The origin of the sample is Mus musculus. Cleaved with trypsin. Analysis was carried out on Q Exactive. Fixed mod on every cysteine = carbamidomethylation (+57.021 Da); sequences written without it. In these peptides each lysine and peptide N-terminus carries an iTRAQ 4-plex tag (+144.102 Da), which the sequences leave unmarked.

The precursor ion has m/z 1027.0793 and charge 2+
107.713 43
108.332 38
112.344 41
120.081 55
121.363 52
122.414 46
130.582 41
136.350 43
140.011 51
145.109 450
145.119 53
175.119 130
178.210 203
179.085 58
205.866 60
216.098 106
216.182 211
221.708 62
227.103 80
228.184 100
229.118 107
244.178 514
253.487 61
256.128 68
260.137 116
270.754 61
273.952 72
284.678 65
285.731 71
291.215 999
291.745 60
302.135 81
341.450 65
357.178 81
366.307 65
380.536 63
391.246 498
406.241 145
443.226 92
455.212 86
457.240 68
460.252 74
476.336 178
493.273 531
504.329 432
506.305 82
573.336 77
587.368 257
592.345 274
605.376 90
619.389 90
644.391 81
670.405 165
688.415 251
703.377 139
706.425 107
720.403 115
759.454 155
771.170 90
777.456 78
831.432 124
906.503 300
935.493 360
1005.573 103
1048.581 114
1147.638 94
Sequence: VFLTTAEVISQQVSDK
Probability correct: 90%
Mods: only the fixed ones | Formula: C86[13C]6H153N21[15N]2O29 | Theoretical neutral mass: 2052.1347 Da | Precursor error: +4.6 ppm | Bond coverage: 14 of 15 | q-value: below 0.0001 | Taxon: Mus musculus | Neutral mass: 2052.144 Da
Assignments:
291.215 y1 +K
406.241 y2 +D
493.273 y3 +S
592.345 y4 +V
720.403 y5 +Q
935.493 y7 +SQ
1048.581 y8 +I
1147.638 y9 +V
244.178 b1 +V
391.246 b2 +F
504.329 b3 +L
605.376 b4 +T
706.425 b5 +T
777.456 b6 +A
906.503 b7 +E
1005.573 b8 +V
703.377 y5-17
831.432 y6-17
587.368 b4-18
688.415 b5-18
759.454 b6-18
216.182 a1
476.336 a3
216.098 int. SQ
229.118 int. EV
302.135 int. TAE
443.226 int. SQQV
457.240 int. ISQQ
120.081 imm(F)
145.109 cleaved tag